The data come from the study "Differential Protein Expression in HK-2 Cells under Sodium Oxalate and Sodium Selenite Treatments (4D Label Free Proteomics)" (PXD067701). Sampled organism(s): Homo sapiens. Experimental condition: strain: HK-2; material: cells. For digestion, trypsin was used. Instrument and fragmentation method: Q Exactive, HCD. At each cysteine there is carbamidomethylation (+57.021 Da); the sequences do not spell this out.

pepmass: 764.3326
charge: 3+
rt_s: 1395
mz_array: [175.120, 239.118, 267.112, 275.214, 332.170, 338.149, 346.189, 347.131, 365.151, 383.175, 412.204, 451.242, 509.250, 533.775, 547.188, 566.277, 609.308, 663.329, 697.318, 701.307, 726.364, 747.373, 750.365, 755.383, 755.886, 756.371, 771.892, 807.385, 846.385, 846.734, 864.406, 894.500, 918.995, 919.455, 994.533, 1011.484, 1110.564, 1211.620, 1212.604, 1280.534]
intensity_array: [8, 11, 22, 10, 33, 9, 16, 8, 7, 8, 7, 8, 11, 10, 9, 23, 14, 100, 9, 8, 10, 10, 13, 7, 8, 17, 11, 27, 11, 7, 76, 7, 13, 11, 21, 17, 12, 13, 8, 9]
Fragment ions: 175.120: y1 +R, 346.189: y4 +GGG, 509.250: y5 +Y, 566.277: y6 +G, 663.329: y7 +P, 332.170: y7²⁺, 750.365: y8 +S, 807.385: y9 +G, 864.406: y10 +G, 1011.484: y11 +F, 697.318: y16²⁺, 846.385: y10-H2O, 547.188: b6-NH3, 383.175: PGGGN internal
Candidates, best first:
1. GDGYNGYGGGPGGGNFGGSPGYGGGR | 90%
PTMs: none
Formula: C97H131N31O35
Calculated mass: 2289.9424 Da
Bonds covered: 10 of 25
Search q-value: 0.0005
Protein match: Heterogeneous nuclear ribonucleoproteins A2/B1 (HNRNPA2B1, P22626)
Taxon: Homo sapiens
Measured neutral mass: 2289.976 Da
Peptide ends: one end was not made by the enzyme
Order taken from the database: G1-G10, P11-N15